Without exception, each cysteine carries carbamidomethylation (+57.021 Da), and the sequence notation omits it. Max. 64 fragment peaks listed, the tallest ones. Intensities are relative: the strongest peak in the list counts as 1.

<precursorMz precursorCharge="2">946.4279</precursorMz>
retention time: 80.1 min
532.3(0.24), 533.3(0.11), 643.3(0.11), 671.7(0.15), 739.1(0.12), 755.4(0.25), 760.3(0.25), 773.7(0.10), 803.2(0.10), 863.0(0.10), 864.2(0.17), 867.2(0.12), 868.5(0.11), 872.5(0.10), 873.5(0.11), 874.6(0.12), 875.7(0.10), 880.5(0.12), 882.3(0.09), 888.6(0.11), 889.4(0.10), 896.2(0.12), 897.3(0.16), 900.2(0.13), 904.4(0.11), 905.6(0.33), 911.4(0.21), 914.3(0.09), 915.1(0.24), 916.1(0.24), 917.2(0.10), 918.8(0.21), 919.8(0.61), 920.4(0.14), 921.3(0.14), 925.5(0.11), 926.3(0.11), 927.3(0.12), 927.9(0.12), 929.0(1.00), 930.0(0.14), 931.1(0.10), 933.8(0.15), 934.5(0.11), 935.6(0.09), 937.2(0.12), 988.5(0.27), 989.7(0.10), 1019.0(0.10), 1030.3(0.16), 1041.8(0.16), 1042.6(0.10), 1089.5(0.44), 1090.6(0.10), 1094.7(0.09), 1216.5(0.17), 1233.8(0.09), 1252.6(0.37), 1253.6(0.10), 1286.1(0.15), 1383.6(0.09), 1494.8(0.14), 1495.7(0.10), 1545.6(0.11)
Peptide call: TM[+15.9949]EMMYTDITQALEAK (confidence 55%) or TMEM[+15.9949]MYTDITQALEAK (confidence 35%) or TMEMM[+15.9949]YTDITQALEAK (confidence 10%)
Neutral mass: 1890.841 Da
Interpreted peaks (best match): 760.3 -> y7; 873.5 -> y8; 988.5 -> y9; 1089.5 -> y10; 1252.6 -> y11; 1383.6 -> y12; 803.2 -> b6; 904.4 -> b7; 1545.6 -> b13; 937.2 -> parent-H2O^2; 989.7 -> y9 isotope; 1090.6 -> y10 isotope; 1253.6 -> y11 isotope

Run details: The peptides result from digestion with trypsin. Which fragmentation method? CID. Fragment m/z values are accurate only to about 0.5.